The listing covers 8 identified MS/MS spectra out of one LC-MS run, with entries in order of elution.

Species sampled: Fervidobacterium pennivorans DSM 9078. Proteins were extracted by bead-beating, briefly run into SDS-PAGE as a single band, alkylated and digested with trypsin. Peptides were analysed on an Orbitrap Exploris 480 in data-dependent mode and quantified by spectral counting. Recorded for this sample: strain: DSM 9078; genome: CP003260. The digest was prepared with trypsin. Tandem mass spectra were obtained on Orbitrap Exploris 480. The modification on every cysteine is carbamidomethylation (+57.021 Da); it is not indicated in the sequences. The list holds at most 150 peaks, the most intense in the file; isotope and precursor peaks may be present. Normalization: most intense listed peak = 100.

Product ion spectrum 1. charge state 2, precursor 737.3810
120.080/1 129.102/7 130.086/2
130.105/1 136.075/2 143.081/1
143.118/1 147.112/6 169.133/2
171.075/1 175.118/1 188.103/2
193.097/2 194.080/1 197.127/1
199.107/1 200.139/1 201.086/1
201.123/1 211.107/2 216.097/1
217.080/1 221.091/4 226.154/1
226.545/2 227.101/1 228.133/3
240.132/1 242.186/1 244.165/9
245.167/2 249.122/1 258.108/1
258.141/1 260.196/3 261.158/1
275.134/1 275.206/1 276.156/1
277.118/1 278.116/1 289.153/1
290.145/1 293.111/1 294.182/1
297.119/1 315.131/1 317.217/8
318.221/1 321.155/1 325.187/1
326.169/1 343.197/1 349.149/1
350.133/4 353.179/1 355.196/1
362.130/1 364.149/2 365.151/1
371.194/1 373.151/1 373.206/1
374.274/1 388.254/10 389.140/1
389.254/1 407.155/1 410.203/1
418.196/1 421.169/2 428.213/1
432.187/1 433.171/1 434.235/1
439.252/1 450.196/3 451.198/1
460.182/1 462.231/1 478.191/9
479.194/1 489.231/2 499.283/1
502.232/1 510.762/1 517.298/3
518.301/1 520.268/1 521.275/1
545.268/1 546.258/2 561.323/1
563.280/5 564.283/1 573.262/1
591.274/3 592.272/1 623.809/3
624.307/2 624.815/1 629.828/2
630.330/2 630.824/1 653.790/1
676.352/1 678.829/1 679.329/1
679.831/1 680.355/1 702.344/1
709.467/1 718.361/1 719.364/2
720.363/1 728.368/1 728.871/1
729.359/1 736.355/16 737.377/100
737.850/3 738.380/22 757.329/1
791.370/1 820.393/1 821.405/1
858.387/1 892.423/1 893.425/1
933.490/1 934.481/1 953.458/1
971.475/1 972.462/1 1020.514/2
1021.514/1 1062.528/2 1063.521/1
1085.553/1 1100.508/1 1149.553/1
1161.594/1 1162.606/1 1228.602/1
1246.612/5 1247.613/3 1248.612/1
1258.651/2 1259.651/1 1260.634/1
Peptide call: VQPEKTDDATIEK, probability 0.90
Labelled peaks: 129.102 -> y1-H2O+ | 130.086 -> y1-NH3+ | 130.105 -> y1-H2O+ 13C | 147.112 -> y1+ | 200.139 -> a2+ | 211.107 -> b2-NH3+ | 228.133 -> b2+ | 258.141 -> y2-H2O+ | 276.156 -> y2+ | 325.187 -> b3+ | 510.762 -> y9++ | 561.323 -> y5+ | 623.809 -> y11++ | 624.307 -> y11++ 13C | 676.352 -> y6+ | 678.829 -> y12-H2O++ | 679.329 -> y12-NH3++ | 679.831 -> y12-NH3++ 13C | 728.368 -> p-H2O++ | 728.871 -> p-H2O++ 13C | 737.377 -> p++ | 791.370 -> y7+ | 892.423 -> y8+ | 893.425 -> y8+ 13C | 1020.514 -> y9+ | 1021.514 -> y9+ 13C | 1149.553 -> y10+ | 1228.602 -> y11-H2O+ | 1246.612 -> y11+ | 1247.613 -> y11+ 13C | 1248.612 -> y11+ 13C2

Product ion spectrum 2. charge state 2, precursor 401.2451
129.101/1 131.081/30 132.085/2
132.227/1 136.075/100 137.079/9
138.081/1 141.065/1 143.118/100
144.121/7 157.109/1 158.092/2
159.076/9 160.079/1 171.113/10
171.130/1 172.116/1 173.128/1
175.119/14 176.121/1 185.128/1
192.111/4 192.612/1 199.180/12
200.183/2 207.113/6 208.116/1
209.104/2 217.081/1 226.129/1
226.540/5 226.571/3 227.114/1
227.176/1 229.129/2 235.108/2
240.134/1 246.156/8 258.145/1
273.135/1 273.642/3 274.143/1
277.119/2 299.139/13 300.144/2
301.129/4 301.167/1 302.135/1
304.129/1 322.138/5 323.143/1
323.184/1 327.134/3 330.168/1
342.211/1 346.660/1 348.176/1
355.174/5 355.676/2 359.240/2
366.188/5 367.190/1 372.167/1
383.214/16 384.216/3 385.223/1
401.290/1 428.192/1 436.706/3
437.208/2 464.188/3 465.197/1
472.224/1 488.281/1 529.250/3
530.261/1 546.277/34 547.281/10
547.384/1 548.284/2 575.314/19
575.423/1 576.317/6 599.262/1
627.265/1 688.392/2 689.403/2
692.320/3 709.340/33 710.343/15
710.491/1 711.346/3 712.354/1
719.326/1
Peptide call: LISEIAR, probability 0.90
Labelled peaks: 157.109 -> y1-H2O+ | 158.092 -> y1-NH3+ | 175.119 -> y1+ | 176.121 -> y1+ 13C | 199.180 -> a2+ | 200.183 -> a2+ 13C | 227.176 -> b2+ | 229.129 -> y2-NH3+ | 246.156 -> y2+ | 342.211 -> y3-NH3+ | 359.240 -> y3+ | 488.281 -> y4+ | 575.314 -> y5+ | 576.317 -> y5+ 13C | 688.392 -> y6+

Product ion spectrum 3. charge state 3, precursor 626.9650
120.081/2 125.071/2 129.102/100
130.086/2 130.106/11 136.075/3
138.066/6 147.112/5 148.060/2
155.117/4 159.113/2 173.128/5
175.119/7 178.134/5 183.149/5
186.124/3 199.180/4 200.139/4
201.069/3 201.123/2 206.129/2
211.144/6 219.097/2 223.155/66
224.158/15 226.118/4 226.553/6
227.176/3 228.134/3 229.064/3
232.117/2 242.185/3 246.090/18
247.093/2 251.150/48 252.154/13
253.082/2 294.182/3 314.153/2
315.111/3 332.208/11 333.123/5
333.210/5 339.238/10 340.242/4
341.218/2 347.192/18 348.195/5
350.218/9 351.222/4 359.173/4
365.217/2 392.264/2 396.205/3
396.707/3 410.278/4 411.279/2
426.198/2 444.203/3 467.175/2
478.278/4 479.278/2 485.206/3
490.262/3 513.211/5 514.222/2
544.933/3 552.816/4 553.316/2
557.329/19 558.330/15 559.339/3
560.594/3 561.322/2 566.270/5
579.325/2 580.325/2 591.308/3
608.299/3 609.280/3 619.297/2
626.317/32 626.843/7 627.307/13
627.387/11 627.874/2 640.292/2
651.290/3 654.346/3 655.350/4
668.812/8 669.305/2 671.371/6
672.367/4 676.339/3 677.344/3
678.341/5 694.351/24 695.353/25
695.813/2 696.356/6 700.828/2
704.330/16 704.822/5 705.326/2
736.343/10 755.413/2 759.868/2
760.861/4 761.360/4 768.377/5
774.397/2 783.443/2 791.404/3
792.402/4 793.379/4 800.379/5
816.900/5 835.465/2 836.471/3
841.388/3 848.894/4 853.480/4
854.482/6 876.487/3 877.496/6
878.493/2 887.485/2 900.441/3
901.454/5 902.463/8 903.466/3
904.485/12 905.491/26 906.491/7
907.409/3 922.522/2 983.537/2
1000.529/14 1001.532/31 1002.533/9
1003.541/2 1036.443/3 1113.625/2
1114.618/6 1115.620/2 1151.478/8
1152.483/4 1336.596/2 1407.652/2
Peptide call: MNIIAGKDENDSTTVDR, probability 0.90
Labelled peaks: 175.119 -> y1+ | 229.064 -> b2-NH3+ | 246.090 -> b2+ | 247.093 -> b2+ 13C | 359.173 -> b3+ | 490.262 -> y4+ | 591.308 -> y5+ | 640.292 -> y11++ | 678.341 -> y6+ | 695.813 -> y13-NH3++ | 704.330 -> y13++ | 760.861 -> y14++ | 761.360 -> y14++ 13C | 793.379 -> y7+ | 907.409 -> y8+ | 1036.443 -> y9+ | 1151.478 -> y10+ | 1152.483 -> y10+ 13C | 1336.596 -> y12+ | 1407.652 -> y13+

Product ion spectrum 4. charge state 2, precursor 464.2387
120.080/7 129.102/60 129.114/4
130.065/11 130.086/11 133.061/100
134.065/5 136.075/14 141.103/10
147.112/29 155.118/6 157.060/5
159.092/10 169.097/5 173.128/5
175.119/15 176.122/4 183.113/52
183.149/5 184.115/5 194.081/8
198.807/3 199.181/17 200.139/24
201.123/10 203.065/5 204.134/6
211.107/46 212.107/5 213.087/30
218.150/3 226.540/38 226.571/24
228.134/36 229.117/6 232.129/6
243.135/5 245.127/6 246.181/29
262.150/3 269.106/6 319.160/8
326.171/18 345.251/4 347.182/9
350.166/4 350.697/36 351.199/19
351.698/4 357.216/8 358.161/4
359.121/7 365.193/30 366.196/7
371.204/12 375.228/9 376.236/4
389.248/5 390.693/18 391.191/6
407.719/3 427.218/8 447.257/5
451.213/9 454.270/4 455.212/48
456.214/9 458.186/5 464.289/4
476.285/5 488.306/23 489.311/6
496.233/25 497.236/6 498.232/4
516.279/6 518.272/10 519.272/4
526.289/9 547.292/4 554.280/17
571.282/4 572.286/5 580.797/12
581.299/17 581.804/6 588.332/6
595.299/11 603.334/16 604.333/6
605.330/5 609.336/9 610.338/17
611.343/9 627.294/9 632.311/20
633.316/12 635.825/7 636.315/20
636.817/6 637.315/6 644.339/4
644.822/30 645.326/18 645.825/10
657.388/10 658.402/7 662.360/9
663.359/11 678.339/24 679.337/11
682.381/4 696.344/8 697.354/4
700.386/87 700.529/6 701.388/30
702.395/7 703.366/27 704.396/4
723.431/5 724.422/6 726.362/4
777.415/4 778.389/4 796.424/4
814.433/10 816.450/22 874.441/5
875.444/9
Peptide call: NIHMVTVN, probability 0.99
Labelled peaks: 133.061 -> y1+ | 134.065 -> y1+ 13C | 200.139 -> a2+ | 211.107 -> b2-NH3+ | 228.134 -> b2+ | 232.129 -> y2+ | 347.182 -> b3-H2O+ | 365.193 -> b3+ | 366.196 -> b3+ 13C | 496.233 -> b4+ | 497.236 -> b4+ 13C | 595.299 -> b5+ | 678.339 -> b6-H2O+ | 679.337 -> b6-H2O+ 13C | 696.344 -> b6+ | 778.389 -> b7-NH3+

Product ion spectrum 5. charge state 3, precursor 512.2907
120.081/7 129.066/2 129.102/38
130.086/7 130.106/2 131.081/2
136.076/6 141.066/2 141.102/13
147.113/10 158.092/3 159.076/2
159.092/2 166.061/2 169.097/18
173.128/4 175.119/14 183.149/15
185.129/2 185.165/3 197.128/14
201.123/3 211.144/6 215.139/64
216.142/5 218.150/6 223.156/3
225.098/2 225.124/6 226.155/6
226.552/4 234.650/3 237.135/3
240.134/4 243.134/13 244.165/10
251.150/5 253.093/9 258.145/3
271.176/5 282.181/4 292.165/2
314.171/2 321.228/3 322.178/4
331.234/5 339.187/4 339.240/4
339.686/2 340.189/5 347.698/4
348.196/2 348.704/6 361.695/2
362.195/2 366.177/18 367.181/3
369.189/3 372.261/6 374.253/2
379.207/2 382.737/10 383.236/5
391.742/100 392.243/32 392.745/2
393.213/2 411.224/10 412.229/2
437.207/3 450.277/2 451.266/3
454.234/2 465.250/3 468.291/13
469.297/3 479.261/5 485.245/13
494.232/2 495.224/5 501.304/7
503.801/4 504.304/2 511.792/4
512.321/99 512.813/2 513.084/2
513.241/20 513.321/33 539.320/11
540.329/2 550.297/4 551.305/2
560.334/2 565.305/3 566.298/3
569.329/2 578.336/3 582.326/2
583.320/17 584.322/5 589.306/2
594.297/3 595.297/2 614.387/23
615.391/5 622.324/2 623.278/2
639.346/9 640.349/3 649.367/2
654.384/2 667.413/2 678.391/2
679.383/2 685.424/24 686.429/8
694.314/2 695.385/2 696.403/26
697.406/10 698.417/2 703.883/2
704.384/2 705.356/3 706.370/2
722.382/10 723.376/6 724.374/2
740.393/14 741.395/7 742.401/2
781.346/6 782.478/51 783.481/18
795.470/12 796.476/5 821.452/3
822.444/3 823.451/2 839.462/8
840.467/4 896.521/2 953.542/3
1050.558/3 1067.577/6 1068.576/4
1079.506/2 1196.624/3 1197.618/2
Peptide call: KPIENGTVIDHIAK, probability 0.99
Labelled peaks: 129.102 -> y1-H2O+ | 130.086 -> y1-NH3+ | 130.106 -> y1-H2O+ 13C | 147.113 -> y1+ | 201.123 -> y2-NH3+ | 218.150 -> y2+ | 226.155 -> b2+ | 234.650 -> y4++ | 240.134 -> internal-GTV-H2O | 258.145 -> internal-GTV | 292.165 -> y5++ | 321.228 -> b3-H2O+ | 331.234 -> y3+ | 339.240 -> b3+ | 340.189 -> y6-NH3++ | 348.704 -> y6++ | 361.695 -> b7-H2O++ | 362.195 -> b7-H2O++ 13C | 366.177 -> internal-IDH | 367.181 -> internal-IDH 13C | 451.266 -> y4-NH3+ | 479.261 -> internal-IDHI | 566.298 -> y5-NH3+ | 582.326 -> b5+ | 583.320 -> y5+ | 584.322 -> y5+ 13C | 622.324 -> b6-NH3+ | 639.346 -> b6+ | 640.349 -> b6+ 13C | 678.391 -> y6-H2O+ | 679.383 -> y6-NH3+ | 696.403 -> y6+ | 697.406 -> y6+ 13C | 703.883 -> y13++ | 704.384 -> y13++ 13C | 722.382 -> b7-H2O+ | 740.393 -> b7+ | 741.395 -> b7+ 13C | 742.401 -> b7+ 13C2 | 795.470 -> y7+ | 796.476 -> y7+ 13C | 821.452 -> b8-H2O+ | 839.462 -> b8+ | 840.467 -> b8+ 13C | 896.521 -> y8+ | 953.542 -> y9+ | 1067.577 -> b10+ | 1068.576 -> b10+ 13C | 1196.624 -> y11+ | 1197.618 -> y11+ 13C

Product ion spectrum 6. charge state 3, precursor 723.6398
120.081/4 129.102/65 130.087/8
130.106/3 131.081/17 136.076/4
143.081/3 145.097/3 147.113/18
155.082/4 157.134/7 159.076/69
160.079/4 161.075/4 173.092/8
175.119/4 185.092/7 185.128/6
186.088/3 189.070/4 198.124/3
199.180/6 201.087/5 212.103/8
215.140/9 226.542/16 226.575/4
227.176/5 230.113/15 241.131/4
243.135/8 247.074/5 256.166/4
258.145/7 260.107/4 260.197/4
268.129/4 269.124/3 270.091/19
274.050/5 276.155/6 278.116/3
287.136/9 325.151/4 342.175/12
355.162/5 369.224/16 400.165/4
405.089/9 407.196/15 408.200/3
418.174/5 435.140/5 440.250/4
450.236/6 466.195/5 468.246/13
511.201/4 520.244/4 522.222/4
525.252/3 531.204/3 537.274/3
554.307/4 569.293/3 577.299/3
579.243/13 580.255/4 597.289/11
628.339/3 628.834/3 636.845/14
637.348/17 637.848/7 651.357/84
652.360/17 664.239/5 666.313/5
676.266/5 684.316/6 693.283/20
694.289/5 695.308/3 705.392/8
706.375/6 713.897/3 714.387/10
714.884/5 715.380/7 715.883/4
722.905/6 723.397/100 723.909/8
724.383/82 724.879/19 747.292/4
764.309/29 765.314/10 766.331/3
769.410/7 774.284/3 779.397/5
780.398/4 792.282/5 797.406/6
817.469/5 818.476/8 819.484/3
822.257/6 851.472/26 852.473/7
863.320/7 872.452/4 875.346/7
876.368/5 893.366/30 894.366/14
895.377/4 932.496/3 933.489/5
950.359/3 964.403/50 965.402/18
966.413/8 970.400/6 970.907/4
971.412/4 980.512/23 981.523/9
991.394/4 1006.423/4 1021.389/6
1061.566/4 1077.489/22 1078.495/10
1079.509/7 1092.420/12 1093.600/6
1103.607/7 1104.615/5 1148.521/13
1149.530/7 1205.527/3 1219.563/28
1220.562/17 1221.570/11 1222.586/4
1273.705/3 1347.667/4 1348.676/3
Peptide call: TGAGMM[+15.9949]D[-18.0106]CKAALAEANGDMEK, probability 0.90
Labelled peaks: 129.102 -> y1-H2O+ | 130.087 -> y1-NH3+ | 130.106 -> y1-H2O+ 13C | 131.081 -> a2+ | 143.081 -> internal-AA | 147.113 -> y1+ | 157.134 -> internal-AL-CO | 159.076 -> b2+ | 160.079 -> b2+ 13C | 161.075 -> internal-GM-CO | 173.092 -> internal-AE-CO | 185.128 -> internal-AL | 186.088 -> internal-AN | 189.070 -> internal-GM | 201.087 -> internal-AE | 212.103 -> b3-H2O+ | 230.113 -> b3+ | 247.074 -> internal-DM | 256.166 -> internal-AAL | 258.145 -> y2-H2O+ | 260.107 -> internal-AGM | 269.124 -> b4-H2O+ | 276.155 -> y2+ | 287.136 -> b4+ | 400.165 -> b5-H2O+ | 405.089 -> internal-M[+15.9949]D[-18.0106]C | 407.196 -> y3+ | 408.200 -> y3+ 13C | 418.174 -> b5+ | 511.201 -> b10++ | 522.222 -> y4+ | 579.243 -> y5+ | 676.266 -> y6-NH3+ | 693.283 -> y6+ | 694.289 -> y6+ 13C | 747.292 -> y7-NH3+ | 822.257 -> b8+ | 875.346 -> y8-H2O+ | 876.368 -> y16++ | 893.366 -> y8+ | 894.366 -> y8+ 13C | 895.377 -> y8+ 13C2 | 950.359 -> b9+ | 964.403 -> y9+ | 965.402 -> y9+ 13C | 966.413 -> y9+ 13C2 | 970.400 -> y18++ | 970.907 -> y18++ 13C | 971.412 -> y18++ 13C2 | 1021.389 -> b10+ | 1077.489 -> y10+ | 1078.495 -> y10+ 13C | 1092.420 -> b11+ | 1148.521 -> y11+ | 1149.530 -> y11+ 13C | 1219.563 -> y12+ | 1220.562 -> y12+ 13C | 1221.570 -> y12+ 13C2 | 1347.667 -> y13+ | 1348.676 -> y13+ 13C

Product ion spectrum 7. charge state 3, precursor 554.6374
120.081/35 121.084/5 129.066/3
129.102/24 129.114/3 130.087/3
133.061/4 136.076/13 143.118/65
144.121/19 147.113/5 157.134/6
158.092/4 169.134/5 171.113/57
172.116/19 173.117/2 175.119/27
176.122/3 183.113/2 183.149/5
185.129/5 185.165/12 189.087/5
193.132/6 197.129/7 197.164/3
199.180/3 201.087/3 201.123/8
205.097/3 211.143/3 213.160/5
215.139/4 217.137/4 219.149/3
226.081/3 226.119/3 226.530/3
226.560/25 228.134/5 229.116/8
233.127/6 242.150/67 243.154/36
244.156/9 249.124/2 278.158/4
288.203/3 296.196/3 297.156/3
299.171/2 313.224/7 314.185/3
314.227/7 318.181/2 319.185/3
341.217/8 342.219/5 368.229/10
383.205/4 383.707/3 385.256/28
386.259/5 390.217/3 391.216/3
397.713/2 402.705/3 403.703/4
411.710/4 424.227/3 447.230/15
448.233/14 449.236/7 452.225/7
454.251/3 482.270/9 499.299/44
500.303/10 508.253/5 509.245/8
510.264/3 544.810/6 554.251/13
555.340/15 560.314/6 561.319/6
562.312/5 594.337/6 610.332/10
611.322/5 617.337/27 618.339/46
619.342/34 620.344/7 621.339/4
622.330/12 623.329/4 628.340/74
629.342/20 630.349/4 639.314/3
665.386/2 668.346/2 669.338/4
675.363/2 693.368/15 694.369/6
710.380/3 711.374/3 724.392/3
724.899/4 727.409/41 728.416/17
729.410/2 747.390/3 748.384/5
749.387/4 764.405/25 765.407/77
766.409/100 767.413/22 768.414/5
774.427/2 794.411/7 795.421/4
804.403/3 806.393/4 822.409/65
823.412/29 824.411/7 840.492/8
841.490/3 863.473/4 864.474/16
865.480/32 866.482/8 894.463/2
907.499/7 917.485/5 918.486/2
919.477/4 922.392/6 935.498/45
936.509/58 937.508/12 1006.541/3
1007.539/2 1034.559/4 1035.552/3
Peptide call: GSGLHGIAEIVENPIR, probability 0.99
Labelled peaks: 129.114 -> imm R | 158.092 -> y1-NH3+ | 175.119 -> y1+ | 176.122 -> y1+ 13C | 193.132 -> y3++ | 242.150 -> internal-GIA | 288.203 -> y2+ | 297.156 -> b4-H2O+ | 368.229 -> y3-NH3+ | 385.256 -> y3+ | 386.259 -> y3+ 13C | 402.705 -> b9-H2O++ | 411.710 -> b9++ | 424.227 -> a5+ | 452.225 -> b5+ | 482.270 -> y4-NH3+ | 499.299 -> y4+ | 500.303 -> y4+ 13C | 509.245 -> b6+ | 594.337 -> a7+ | 610.332 -> y5-H2O+ | 622.330 -> b7+ | 623.329 -> b7+ 13C | 628.340 -> y5+ | 629.342 -> y5+ 13C | 630.349 -> y5+ 13C2 | 675.363 -> b8-H2O+ | 693.368 -> b8+ | 694.369 -> b8+ 13C | 710.380 -> y6-NH3+ | 727.409 -> y6+ | 728.416 -> y6+ 13C | 794.411 -> a9+ | 795.421 -> a9+ 13C | 804.403 -> b9-H2O+ | 822.409 -> b9+ | 823.412 -> b9+ 13C | 824.411 -> b9+ 13C2 | 840.492 -> y7+ | 841.490 -> y7+ 13C | 907.499 -> a10+ | 917.485 -> b10-H2O+ | 918.486 -> b10-H2O+ 13C | 935.498 -> b10+ | 1034.559 -> b11+

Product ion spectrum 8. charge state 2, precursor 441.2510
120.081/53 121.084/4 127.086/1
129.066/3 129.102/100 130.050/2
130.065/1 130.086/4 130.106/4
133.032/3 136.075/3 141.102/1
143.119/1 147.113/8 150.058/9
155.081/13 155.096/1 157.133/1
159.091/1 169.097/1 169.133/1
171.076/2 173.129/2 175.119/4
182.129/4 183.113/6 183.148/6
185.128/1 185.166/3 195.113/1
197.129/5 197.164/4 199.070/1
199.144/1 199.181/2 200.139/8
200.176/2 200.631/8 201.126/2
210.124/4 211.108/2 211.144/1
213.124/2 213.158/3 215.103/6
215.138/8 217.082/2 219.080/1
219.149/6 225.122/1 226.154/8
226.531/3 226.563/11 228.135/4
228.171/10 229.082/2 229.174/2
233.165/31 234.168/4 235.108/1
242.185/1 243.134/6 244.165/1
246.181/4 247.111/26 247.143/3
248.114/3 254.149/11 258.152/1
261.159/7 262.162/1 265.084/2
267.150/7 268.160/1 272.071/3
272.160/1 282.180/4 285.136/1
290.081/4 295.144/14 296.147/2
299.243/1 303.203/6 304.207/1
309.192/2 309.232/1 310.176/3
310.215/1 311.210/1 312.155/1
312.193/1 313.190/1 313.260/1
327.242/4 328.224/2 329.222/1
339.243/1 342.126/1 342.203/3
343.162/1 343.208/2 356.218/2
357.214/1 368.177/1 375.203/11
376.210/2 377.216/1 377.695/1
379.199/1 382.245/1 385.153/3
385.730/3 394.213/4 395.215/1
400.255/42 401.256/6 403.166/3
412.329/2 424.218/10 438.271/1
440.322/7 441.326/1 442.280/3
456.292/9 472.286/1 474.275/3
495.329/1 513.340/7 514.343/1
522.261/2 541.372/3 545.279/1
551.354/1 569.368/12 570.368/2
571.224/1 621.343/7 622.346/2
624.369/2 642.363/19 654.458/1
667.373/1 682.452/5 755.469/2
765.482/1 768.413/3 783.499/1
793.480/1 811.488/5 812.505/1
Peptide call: IFFVKPM, probability 0.85 or another sequence or form, probability 0.15
Labelled peaks: 120.081 -> imm F | 121.084 -> imm F 13C | 150.058 -> y1+ | 233.165 -> a2+ | 234.168 -> a2+ 13C | 247.111 -> y2+ | 248.114 -> y2+ 13C | 261.159 -> b2+ | 262.162 -> b2+ 13C | 309.192 -> b5-H2O++ | 375.203 -> y3+ | 376.210 -> y3+ 13C | 394.213 -> internal-FFV | 395.215 -> internal-FFV 13C | 474.275 -> y4+ | 621.343 -> y5+ | 622.346 -> y5+ 13C | 768.413 -> y6+